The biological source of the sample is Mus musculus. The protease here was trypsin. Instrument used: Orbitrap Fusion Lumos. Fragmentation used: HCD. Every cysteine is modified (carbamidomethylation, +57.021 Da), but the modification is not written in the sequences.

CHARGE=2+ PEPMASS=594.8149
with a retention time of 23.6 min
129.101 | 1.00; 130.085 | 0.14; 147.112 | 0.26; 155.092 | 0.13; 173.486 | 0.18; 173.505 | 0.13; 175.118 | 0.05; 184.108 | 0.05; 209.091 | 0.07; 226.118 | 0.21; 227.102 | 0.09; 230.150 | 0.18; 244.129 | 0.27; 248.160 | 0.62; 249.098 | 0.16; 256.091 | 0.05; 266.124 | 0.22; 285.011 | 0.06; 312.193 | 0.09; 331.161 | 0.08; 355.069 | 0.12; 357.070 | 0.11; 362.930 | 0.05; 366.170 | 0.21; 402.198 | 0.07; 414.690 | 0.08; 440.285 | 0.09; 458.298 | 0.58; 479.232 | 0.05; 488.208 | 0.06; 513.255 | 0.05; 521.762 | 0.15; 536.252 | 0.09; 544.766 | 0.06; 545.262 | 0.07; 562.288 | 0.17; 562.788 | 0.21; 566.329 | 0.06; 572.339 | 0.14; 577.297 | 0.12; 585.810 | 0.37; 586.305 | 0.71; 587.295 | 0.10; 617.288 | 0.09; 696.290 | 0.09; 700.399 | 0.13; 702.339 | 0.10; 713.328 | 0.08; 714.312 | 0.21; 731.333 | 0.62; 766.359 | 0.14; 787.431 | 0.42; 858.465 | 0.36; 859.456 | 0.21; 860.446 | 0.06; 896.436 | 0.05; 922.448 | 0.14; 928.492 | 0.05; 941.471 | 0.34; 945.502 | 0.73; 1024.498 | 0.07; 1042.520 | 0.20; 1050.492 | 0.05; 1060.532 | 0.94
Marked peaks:
129.101 y1-18
130.085 y1-17
147.112 y1
226.118 b2-18
227.102 b2-17
230.150 y2-18
244.129 b2
248.160 y2
312.193 int PLT
331.161 b3
366.170 b7(2+)
402.198 b4
414.690 b8(2+)
440.285 y4-18
458.298 y4
513.255 b10-17(2+)
521.762 b10(2+)
572.339 y5
585.810 prec-18(2+)
586.305 prec-17(2+)
617.288 b6
700.399 y6
713.328 b7-18
714.312 b7-17
731.333 b7
787.431 y7
858.465 y8
941.471 b9
945.502 y9
1024.498 b10-18
1042.520 b10
1060.532 y10
Likeliest peptide: KDSASQNPLTK (high, 99%)
Elemental formula: C49H85N15O19
Calculated mass: 1187.6146 Da
Precursor error: +0.5 ppm
Matched intensity: 75%
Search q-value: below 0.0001
Order not shown by the fragments: none